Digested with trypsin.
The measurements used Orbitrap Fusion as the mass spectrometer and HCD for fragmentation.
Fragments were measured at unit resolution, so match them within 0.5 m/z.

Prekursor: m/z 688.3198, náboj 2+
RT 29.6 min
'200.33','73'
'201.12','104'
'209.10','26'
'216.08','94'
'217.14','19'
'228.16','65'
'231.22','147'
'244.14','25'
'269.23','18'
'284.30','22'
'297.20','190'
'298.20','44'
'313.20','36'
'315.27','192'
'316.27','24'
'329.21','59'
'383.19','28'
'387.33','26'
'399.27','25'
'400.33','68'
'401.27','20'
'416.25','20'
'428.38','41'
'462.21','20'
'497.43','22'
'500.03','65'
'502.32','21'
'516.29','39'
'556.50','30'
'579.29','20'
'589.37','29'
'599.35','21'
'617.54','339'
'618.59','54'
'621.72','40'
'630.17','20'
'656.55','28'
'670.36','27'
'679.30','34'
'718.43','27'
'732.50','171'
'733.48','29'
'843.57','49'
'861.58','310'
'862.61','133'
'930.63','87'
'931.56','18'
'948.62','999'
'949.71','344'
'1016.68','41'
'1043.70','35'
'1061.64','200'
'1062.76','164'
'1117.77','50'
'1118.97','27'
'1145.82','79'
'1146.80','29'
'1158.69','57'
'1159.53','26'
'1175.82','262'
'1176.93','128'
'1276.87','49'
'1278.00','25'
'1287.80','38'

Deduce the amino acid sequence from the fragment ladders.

The neutral mass is 1374.625 Da for the 2+ precursor at m/z 688.3198.

y ladder, starting at 19.018 for water plus a proton, read from the C-terminus:
y2 231.22: +212.20 = perhaps D + P, or L/I + V (order unknown)
y4 516.29: +285.07 = perhaps E + R, or V + W (order unknown)
y5 617.54: +101.25 = T
y6 732.50: +114.96 = D
y7 861.58: +129.08 = E
y8 948.62: +87.04 = S
y9 1061.64: +113.02 = L/I
y10 1175.82: +114.18 = N
y11 1276.87: +101.05 = T
Last y -> MH+ (whole peptide): 98.76 = V

From a start of one proton (1.007), the b ions read from the N-terminal end:
b2 201.12: +200.11 = perhaps A + E, or C + P, or L/I + S, or T + V (order unknown)
b3 315.27: +114.15 = N
b4 428.38: +113.11 = L/I
b ion 1016.68: +588.30 = an unread stretch
b ion 1145.82: +129.14 = E
From the last b ion to the whole peptide (MH+ - H2O): 211.80 = perhaps D + P, or L/I + V (order unknown)

b 1016.68 plus y 516.29 differs from the neutral mass plus two protons by 156.33 = R

Reading, N- to C-terminus: VTNLSEDTRE<212.20> (unresolved stretches are given as masses). L is written for L/I.

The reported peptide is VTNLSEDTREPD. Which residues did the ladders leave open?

PD weighs 212.080, for the gap of 212.20.
Its calculated mass is 1374.626 Da, and the precursor gives 1374.625.

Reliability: very high
Fragment ions:
948.62  y8
949.71  y8 isotope
617.54  y5
861.58  y7
1175.82  y10
1061.64  y9
315.27  b3
297.20  b3-H2O
732.50  y6
1062.76  y9 isotope
231.22  y2
862.61  y7 isotope
1176.93  y10 isotope
201.12  b2
930.63  y8-H2O
1145.82  b10
400.33  a4
1158.69  y10-NH3
618.59  y5 isotope
1117.77  a10
1276.87  y11
428.38  b4
1016.68  b9
516.29  y4
1043.70  y9-H2O
1146.80  b10 isotope
733.48  y6 isotope
1159.53  y10-NH3 isotope
1278.00  y11 isotope
497.43  b5-H2O